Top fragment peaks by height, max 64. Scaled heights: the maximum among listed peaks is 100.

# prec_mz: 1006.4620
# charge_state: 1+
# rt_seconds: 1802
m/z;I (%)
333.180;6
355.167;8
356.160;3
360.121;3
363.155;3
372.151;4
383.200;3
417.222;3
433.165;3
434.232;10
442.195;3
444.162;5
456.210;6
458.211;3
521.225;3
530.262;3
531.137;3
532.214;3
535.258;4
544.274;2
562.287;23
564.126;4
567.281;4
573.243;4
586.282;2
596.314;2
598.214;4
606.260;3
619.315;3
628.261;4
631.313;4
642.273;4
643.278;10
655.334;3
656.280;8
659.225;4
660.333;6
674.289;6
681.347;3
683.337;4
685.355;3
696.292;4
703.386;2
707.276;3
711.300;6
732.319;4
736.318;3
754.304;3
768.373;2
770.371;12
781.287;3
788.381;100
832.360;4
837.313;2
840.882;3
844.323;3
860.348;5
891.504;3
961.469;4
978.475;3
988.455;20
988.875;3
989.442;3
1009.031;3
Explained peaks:
333.180 y3
355.167 PEQ internal
434.232 y4
456.210 PEQT internal
544.274 y5-H2O
562.287 y5
573.243 b5
642.273 PEQTGE internal
656.280 b6-H2O
674.289 b6
770.371 y7-H2O
788.381 y7
832.360 a8
860.348 b8
988.455 parent-H2O
989.442 parent-NH3
ID: SMPEQTGEK - 99%
Modified residues: none
Elemental formula: C40H67N11O17S
Theoretical neutral mass: 1005.4437 Da
Precursor mass error: +10.9 ppm
Intensity explained: 57%
Bond coverage: 5 of 8
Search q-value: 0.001
Source protein: Large ribosomal subunit protein eL30 (RPL30, P62888)
Taxon: Homo sapiens
Measured neutral mass: 1005.455 Da
Residues the ladder does not order: S1-M2, P3-E4, G7-E8

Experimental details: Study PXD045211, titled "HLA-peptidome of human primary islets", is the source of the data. In terms of species, the sample is from Homo sapiens. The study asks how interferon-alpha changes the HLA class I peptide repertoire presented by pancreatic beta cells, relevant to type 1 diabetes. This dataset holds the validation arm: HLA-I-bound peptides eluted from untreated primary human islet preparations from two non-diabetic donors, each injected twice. The sample: material: pancreatic islets; clinical group: non-diabetic donor; treatment: none (untreated); extract: HLA class I-bound peptides (W6/32 immunoprecipitation). The analysis was done without digesting the sample with a protease. Acquired on timsTOF SCP.